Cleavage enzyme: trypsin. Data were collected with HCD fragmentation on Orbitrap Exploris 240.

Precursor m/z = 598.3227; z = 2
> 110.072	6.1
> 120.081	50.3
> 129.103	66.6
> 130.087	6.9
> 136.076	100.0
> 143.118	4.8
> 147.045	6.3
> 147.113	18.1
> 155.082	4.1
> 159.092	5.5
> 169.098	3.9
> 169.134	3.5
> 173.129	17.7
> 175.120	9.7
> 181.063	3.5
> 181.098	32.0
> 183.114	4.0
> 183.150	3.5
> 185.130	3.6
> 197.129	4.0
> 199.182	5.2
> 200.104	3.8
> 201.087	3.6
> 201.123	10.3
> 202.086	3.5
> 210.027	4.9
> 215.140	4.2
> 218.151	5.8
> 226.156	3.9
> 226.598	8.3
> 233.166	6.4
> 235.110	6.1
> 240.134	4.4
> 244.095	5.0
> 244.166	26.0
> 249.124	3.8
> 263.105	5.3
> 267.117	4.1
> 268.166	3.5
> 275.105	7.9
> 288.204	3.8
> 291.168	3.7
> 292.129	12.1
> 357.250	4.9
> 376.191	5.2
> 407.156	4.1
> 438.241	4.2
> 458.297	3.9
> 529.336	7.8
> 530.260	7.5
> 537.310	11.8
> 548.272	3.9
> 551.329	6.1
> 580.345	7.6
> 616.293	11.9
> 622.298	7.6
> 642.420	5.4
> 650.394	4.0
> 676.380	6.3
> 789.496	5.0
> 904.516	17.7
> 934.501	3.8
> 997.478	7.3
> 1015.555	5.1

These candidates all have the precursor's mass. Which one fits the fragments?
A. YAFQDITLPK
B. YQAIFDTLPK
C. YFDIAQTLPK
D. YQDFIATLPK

Answer: D, YQDFIATLPK. Per candidate, the matched b and y ions number 5 for A, 6 for B, 4 for C and 10 for D.

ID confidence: 99%
Interpreted peaks:
- imm(F), 120.081
- y1-H2O, 129.103
- y1-NH3, 130.087
- imm(Y), 136.076
- y1, 147.113
- internal IA, 185.130
- internal TL-H2O, 197.129
- internal TL, 215.140
- y2-H2O, 226.156
- internal DF-CO, 235.110
- internal QD, 244.095
- y2, 244.166
- internal DF, 263.105
- b2-NH3, 275.105
- b2, 292.129
- y3, 357.250
- b3, 407.156
- y4, 458.297
- y5, 529.336
- y6, 642.420
- y7, 789.496
- y8, 904.516
- y9-NH3, 1015.555